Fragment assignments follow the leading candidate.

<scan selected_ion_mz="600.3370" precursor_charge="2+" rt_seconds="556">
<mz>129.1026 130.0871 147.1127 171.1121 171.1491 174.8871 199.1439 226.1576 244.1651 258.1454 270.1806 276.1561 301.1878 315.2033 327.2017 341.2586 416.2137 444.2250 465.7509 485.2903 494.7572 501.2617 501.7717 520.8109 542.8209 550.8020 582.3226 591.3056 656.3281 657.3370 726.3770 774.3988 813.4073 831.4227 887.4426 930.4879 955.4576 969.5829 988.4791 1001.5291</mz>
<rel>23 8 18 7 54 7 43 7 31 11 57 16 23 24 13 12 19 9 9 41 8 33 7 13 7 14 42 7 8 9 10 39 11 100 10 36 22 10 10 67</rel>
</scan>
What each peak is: y8 at 831.42, y10 at 1001.53, b3 at 270.18, a2 at 171.15, b2 at 199.14, y7 at 774.40, y9 at 930.49, y10++ at 501.26, y1-H2O at 129.10, y8++ at 416.21, y1 at 147.11, y2 at 276.16, y11++ at 550.80, int. VAVG at 327.20, y8-H2O at 813.41, y2-H2O at 258.15, y9++ at 465.75, y1-NH3 at 130.09, int. VA at 171.11
Best hit: VVAVGPGTKDEK (confident, 99%)
Modifications: none
Chemical formula: C52H90N14O18
Mass error: +3.1 ppm
Intensity explained: 65%
Bond coverage: 7 of 11
Source protein: Co-chaperonin GroES (groES, F0RCC4)
Residues: 43-54
Precursor neutral mass: 1198.659 Da
Residues the ladder does not order: P6-D10

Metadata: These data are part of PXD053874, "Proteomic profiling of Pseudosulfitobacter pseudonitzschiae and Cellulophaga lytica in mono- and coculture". Species listed for the study: Cellulophaga lytica and Pseudosulfitobacter pseudonitzschiae. The sample: material: cells from agar colonies; medium: RMAR agar (1.2% agar). Digestion: trypsin. Which instrument and fragmentation? Orbitrap Exploris 480 and HCD.